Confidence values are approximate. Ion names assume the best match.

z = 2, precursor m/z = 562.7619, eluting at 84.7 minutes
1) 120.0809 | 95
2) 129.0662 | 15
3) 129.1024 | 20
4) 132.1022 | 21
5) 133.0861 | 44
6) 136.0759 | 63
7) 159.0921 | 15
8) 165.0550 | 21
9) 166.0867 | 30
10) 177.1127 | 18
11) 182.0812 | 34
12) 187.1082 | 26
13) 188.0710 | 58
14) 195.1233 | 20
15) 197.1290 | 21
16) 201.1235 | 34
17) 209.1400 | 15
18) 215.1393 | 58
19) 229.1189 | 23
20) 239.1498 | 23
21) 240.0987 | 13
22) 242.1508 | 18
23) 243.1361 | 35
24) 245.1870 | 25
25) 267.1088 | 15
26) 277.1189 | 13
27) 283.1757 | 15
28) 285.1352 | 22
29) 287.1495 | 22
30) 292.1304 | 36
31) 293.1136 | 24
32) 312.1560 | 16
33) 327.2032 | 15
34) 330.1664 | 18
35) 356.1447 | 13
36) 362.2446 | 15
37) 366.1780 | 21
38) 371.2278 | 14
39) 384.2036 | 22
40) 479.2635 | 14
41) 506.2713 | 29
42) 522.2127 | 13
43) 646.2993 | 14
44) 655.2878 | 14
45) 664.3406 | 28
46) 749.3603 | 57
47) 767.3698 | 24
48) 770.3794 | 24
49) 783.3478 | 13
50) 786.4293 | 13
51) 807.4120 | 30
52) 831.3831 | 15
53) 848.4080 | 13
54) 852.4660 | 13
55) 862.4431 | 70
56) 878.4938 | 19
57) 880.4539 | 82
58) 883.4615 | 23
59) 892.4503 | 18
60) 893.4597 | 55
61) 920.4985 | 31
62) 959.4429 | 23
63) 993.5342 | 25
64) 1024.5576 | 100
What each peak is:
166.0867 → y1
285.1352 → b2
384.2036 → b3
646.2993 → b5
831.3831 → b7
959.4429 → b8
277.1189 → y2-NH3
120.0809 → imm. F
Top candidate: FHVFDQGQF
Confidence in the match: good
Modified residues: none; Error: +0.5 ppm; Residues whose order the peaks leave open: F1-H2, F4-D5, Q6-G7

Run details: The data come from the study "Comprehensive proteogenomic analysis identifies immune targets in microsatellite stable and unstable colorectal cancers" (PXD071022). The sample was obtained from Homo sapiens. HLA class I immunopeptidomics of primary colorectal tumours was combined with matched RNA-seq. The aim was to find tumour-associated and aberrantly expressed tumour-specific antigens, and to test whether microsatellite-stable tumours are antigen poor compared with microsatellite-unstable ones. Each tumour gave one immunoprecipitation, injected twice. Experimental condition: material: primary tumor tissue (colon); clinical group: colorectal adenocarcinoma; extract: HLA class I peptides (W6/32 immunoprecipitation). Enzyme: none (no digestion step). The peptides were measured on Orbitrap Ascend.